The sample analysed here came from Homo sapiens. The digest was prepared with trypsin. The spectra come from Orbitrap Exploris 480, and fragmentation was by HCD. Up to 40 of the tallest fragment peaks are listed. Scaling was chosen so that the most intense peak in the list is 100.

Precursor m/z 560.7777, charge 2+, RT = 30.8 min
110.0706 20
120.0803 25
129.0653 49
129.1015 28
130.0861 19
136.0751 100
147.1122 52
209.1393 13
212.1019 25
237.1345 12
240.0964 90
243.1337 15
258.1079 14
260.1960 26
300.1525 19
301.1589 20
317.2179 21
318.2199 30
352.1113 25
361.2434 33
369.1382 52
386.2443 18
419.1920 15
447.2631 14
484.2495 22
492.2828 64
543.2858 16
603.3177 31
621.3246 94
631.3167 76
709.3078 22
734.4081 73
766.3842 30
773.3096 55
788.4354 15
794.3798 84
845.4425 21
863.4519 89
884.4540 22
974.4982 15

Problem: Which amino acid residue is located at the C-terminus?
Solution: Lysine [K].

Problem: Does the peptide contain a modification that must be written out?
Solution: No, nothing to report.

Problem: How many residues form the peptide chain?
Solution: 9 residues.

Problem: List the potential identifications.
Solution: EQELEMTIK 0.99

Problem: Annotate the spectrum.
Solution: 129.1015 (y1-18); 130.0861 (y1-17); 147.1122 (y1); 240.0964 (b2-18); 243.1337 (int. EL); 258.1079 (b2); 260.1960 (y2); 361.2434 (y3); 369.1382 (b3-18); 492.2828 (y4); 603.3177 (y5-18); 621.3246 (y5); 734.4081 (y6); 845.4425 (y7-18); 863.4519 (y7)

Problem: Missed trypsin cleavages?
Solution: The peptide contains none.

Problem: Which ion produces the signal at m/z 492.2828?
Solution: The signal at m/z 492.2828 corresponds to y4, namely the last 4 residues (MTIK), charge 1+.

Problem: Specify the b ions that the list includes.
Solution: b2.